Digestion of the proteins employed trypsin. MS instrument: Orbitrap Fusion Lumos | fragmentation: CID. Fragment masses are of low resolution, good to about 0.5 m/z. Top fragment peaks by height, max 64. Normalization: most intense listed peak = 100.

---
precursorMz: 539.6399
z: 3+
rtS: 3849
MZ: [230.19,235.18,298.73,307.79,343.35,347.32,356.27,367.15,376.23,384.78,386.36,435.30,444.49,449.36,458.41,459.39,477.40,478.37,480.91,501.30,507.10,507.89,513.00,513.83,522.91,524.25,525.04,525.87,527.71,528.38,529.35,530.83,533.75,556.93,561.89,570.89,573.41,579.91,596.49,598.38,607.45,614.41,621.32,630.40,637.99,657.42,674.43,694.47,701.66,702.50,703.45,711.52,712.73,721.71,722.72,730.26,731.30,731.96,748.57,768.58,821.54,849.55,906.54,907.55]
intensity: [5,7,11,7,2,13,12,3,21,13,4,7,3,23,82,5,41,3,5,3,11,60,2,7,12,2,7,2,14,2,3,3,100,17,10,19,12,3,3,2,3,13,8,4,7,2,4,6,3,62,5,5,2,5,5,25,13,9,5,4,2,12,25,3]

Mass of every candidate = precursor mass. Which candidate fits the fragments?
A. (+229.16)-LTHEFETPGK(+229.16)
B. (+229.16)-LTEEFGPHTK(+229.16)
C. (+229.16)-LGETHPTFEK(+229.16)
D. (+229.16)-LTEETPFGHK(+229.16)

B - (+229.16)-LTEEFGPHTK(+229.16).

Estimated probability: 99%
Interpreted peaks:
m/z 307.79: y3 2+
m/z 343.35: b1
m/z 356.27: y4 2+
m/z 376.23: y1 or y5-NH3 2+
m/z 384.78: y5 2+
m/z 444.49: b2
m/z 449.36: y6-H2O 2+
m/z 458.41: y6 2+
m/z 477.40: y2
m/z 478.37: y2 13C
m/z 522.91: y7 2+
m/z 533.75: precursor-H2O 3+
m/z 561.89: b8-H2O 2+
m/z 570.89: b8 2+
m/z 573.41: b3
m/z 596.49: y3-H2O
m/z 614.41: y3
m/z 621.32: b9 2+
m/z 637.99: y9 2+
m/z 694.47: y4-NH3
m/z 702.50: b4
m/z 703.45: b4 13C
m/z 711.52: y4
m/z 768.58: y5
m/z 849.55: b5
m/z 906.54: b6
m/z 907.55: b6 13C